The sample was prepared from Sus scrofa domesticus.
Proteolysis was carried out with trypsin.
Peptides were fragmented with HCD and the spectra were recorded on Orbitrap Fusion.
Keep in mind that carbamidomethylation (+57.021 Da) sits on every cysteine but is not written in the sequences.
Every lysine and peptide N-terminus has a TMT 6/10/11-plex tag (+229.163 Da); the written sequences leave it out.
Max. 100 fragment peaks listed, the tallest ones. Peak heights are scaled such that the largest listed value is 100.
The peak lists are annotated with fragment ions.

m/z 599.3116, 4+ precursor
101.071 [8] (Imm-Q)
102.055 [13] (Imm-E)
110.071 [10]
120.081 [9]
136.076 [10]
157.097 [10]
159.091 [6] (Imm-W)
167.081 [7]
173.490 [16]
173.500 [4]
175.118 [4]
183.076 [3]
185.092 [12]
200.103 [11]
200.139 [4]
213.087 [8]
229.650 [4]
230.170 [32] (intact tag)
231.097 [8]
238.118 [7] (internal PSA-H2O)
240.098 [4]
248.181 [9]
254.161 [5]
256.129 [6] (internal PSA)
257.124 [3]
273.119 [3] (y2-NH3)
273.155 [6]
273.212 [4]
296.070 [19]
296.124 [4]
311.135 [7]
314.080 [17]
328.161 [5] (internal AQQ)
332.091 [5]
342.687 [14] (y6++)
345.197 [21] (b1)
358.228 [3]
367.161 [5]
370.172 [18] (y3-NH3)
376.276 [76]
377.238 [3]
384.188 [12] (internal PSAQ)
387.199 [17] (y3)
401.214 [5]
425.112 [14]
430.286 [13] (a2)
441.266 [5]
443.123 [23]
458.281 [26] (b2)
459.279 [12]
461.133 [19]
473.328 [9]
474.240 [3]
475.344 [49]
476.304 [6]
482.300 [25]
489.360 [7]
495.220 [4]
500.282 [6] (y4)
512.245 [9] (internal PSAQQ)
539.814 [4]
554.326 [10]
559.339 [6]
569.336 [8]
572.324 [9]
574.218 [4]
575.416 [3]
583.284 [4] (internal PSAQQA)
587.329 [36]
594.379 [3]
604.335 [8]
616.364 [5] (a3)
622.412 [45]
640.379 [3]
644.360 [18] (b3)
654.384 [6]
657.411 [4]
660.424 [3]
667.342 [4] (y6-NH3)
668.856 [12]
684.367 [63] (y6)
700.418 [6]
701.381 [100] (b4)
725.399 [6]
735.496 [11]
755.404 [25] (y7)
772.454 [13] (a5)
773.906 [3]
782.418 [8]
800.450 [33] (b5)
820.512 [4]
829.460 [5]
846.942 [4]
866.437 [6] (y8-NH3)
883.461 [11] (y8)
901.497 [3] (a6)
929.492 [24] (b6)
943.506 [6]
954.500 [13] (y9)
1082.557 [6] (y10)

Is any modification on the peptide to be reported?
No reportable modification.

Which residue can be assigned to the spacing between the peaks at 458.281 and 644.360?
For a gap of 186.079, the match is tryptophan (W), with residue mass 186.079.

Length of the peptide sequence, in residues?
The peptide has 20 residues.

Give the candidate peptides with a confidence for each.
DIWGVEPSAQQAQAPSLPRD
Assignment confidence: secure, 99%

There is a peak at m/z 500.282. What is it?
The signal at m/z 500.282 is annotated y4: the last 4 residues (LPRD), charge 1+.

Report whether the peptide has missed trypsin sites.
The peptide has 1, after R19.

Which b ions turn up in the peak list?
b1, b2, b3, b4, b5 and b6.